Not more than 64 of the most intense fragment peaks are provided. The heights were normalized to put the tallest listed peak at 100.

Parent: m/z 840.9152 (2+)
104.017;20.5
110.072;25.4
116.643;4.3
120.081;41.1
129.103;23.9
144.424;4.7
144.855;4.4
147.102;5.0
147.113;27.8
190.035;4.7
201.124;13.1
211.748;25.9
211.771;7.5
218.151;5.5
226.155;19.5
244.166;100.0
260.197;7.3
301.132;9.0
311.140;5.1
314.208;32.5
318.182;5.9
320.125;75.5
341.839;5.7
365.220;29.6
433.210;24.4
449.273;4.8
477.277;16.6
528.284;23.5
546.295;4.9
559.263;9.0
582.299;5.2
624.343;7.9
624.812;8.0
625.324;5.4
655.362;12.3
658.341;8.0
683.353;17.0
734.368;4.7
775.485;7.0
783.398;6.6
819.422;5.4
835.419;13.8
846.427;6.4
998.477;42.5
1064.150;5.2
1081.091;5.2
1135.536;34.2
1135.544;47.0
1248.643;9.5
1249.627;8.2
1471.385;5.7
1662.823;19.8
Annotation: 147.11 [y1], 244.17 [y2], 734.37 [y8], 835.42 [y9], 998.48 [y10], 1135.54 [y11], 1248.64 [y12], 624.81 [y12^2], 783.40 [y15^2], 320.13 [b3], 433.21 [b4], 546.30 [b5], 683.35 [b6], 846.43 [b7], 129.10 [y1-H2O], 226.16 [y2-H2O], 559.26 [y11-H2O^2], 528.28 [b5-H2O], 655.36 [a6], 301.13 [internal-HY], 318.18 [internal-GFL], 110.07 [imm(H)], 120.08 [imm(F)]
ID: DGFLLHYTSGSTGTPK (firm)
Molecular formula: C75H113N19O25; Monoisotopic mass: 1679.8155 Da; Precursor mass error: +0.2 ppm; Matched intensity: 62%; Cleavages seen: 9 of 15; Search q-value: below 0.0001; Protein match: Acetyl-coenzyme A synthetase (acsA, P39062); Location: 207-222; Neutral mass: 1679.816 Da; Residues whose order the peaks leave open: G2-F3, S9-T14

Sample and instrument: Species: Bacillus subtilis subsp. subtilis str. 168. Recorded for this sample: strain: 168. Digest: trypsin. Instrument: Q Exactive.